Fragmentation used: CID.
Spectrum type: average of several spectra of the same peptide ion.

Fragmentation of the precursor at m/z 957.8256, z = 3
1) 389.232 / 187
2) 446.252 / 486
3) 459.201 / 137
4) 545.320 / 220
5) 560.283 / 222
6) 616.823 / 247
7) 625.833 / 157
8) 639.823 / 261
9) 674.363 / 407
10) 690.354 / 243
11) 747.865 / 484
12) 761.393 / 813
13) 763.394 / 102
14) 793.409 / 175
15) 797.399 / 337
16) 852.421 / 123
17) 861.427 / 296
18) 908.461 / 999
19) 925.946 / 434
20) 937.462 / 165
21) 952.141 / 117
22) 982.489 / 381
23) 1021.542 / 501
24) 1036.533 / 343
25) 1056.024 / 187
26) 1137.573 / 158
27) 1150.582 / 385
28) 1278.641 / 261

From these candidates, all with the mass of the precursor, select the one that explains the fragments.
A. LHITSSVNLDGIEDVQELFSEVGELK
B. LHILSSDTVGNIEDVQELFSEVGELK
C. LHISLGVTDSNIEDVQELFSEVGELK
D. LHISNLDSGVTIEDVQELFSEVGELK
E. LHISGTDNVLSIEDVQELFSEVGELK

D
The counts of b and y ions that match are 19 for A, 19 for B, 19 for C, 22 for D and 20 for E.

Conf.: secure
Peak annotations: [(908.461, "y8"), (761.393, "y7"), (1021.542, "y9"), (446.252, "y4"), (747.865, "b14^2+"), (925.946, "b17^2+"), (674.363, "y6"), (1150.582, "y10"), (982.489, "b18^2+"), (1036.533, "b10"), (797.399, "b15^2+"), (861.427, "b16^2+"), (639.823, "y11^2+"), (1278.641, "y11"), (616.823, "b12-H2O^2+"), (690.354, "b13^2+"), (560.283, "b11-H2O^2+"), (545.320, "y5"), (389.232, "y3"), (1056.024, "b19^2+"), (793.409, "b7"), (937.462, "b9"), (1137.573, "b11"), (625.833, "b12^2+"), (459.201, "int. TIED"), (852.421, "b16-H2O^2+"), (952.141, "p-NH3^3+")]